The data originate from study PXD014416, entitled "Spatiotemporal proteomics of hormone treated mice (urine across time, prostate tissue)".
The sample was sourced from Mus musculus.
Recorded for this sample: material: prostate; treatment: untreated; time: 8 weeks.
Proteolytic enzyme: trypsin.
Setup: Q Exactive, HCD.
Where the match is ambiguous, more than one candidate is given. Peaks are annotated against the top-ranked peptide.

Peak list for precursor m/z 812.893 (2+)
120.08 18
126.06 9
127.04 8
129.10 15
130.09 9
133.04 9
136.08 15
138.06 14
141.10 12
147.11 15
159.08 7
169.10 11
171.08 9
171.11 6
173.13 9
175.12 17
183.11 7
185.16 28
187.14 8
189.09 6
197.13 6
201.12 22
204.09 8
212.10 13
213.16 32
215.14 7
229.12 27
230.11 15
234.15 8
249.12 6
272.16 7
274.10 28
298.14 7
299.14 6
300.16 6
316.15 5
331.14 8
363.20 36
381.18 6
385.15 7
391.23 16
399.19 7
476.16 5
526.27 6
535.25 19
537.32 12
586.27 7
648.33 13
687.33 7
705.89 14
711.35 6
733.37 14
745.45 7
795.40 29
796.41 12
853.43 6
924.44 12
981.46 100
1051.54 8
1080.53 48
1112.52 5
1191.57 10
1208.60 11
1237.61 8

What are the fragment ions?
- y9, 981.46
- y10, 1080.53
- y3, 363.20
- y7, 795.40
- b2, 229.12
- a2, 201.12
- y5, 535.25
- Imm-F, 120.08
- y1, 175.12
- TQ internal, 230.11
- TQ-H2O internal, 212.10
- y6, 648.33
- y8, 924.44
- y11, 1208.60
- y11-NH3, 1191.57
- ST-H2O internal, 171.08
- b3-H2O, 298.14
- b4-H2O, 399.19
- LG internal, 171.11
- ST internal, 189.09
- b3, 316.15

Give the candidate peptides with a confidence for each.
- LDSTQVGEFLGDSTR: 99%

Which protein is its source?
Brefeldin A-inhibited guanine nucleotide-exchange protein 2 (Arfgef2, A2A5R2), residues 695 to 709.

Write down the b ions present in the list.
b2 and b3.

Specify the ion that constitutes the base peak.
m/z 981.46 is assigned as y9, that is, the last 9 residues (GEFLGDSTR), charge 1+.